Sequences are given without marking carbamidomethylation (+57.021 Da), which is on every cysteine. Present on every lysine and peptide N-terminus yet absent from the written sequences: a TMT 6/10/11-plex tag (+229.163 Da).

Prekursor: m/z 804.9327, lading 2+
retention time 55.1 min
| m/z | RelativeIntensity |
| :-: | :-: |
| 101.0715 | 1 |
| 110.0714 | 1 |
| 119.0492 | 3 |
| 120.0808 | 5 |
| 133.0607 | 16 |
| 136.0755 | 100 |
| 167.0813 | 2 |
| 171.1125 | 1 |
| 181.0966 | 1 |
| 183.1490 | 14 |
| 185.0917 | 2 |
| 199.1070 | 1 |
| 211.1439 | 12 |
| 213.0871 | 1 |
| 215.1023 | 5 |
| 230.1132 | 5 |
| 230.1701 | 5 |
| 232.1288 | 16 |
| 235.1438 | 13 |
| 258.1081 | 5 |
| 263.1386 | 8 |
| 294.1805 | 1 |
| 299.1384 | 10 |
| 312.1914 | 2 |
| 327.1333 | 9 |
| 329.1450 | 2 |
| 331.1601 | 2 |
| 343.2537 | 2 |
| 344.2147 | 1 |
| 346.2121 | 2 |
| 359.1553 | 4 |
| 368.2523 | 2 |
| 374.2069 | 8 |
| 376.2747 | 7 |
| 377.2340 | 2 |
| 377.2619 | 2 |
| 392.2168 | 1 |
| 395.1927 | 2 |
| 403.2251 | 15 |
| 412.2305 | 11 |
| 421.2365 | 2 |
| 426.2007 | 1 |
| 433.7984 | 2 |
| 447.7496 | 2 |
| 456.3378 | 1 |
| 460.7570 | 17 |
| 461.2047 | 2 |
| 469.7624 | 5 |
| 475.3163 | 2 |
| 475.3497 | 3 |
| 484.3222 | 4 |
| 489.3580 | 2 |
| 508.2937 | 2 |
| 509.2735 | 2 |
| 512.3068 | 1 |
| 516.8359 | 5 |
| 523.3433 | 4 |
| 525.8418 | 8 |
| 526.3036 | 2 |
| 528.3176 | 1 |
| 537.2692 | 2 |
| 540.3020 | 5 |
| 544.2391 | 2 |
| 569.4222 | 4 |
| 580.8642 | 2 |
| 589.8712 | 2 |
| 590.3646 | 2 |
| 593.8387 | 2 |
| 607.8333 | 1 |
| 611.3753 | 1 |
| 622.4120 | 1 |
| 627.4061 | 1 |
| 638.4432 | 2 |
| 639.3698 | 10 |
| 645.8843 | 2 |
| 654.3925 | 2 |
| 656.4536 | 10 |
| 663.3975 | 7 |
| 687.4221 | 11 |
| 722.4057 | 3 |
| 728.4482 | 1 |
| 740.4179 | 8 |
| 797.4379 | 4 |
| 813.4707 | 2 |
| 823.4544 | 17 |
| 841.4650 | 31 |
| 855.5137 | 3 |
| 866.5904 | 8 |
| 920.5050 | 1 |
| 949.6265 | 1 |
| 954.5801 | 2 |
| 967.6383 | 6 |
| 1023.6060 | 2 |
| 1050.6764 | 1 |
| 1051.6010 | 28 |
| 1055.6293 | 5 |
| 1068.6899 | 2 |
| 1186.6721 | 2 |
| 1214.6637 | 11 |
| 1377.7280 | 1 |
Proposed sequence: FYVTTPIYYVN
Conf.: very strong
Molecular formula: C77[13C]4H114N13[15N]O20
Precursor mass error: +4.4 ppm
Bond coverage: 9 of 10
Protein match: Methionine--tRNA ligase (metG, A0ABX6NAD1)
Species: Oceanidesulfovibrio marinus
Precursor neutral mass: 1607.851 Da
Specificity: one end was not made by the enzyme
Annotated peaks:
y1 133.0607
y2 232.1288
y3 395.1927
b1 377.2340
b2 540.3020
b3 639.3698
b4 740.4179
b5 841.4650
b7 1051.6010
b8 1214.6637
b9 1377.7280
y2-17 215.1023
b4-18 722.4057
b5-18 823.4544
b6-18 920.5050
a2 512.3068
a3 611.3753
a5 813.4707
a7 1023.6060
a8 1186.6721
int. TP-28 171.1125
int. TP-18 181.0966
int. PI-28 183.1490
int. TP 199.1070
int. PI 211.1439
int. YV-28 235.1438
int. YV 263.1386
int. TPI-18 294.1805
int. YY-28 299.1384
int. TPI 312.1914
int. YY 327.1333
int. PIY 374.2069
int. YYV 426.2007
int. PIYY 537.2692
immonium F 120.0808
immonium Y 136.0755
tag ion 230.1701

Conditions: The sample under study is from Oceanidesulfovibrio marinus. Digestion protease: trypsin. Recorded with HCD fragmentation (instrument: Q Exactive Plus).